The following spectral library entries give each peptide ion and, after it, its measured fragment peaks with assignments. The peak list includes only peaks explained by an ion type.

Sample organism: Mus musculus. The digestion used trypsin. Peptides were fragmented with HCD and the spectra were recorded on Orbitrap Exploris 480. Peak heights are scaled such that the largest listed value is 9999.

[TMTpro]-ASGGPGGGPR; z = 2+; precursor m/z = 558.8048
1) (577.324, 9999) b4
2) (312.166, 6179) y3-NH3
3) (255.144, 5213) y2-NH3
4) (175.118, 4724) y1
5) (741.362, 4503) y9
6) (523.259, 3794) y6-NH3
7) (158.092, 3643) y1-NH3
8) (654.329, 3498) y8
9) (788.420, 2973) b7
10) (348.255, 2794) a1
11) (637.303, 2588) y8-NH3
12) (305.213, 2567) intact tag
13) (272.171, 2336) y2
14) (463.281, 2086) b2
15) (580.281, 2073) y7-NH3
16) (540.286, 1959) y6
17) (845.439, 1846) b8
18) (376.250, 1792) b1
19) (520.301, 1703) b3
20) (386.212, 1536) y4
21) (724.331, 1472) y9-NH3
22) (731.396, 1412) b6
Certainty: 99%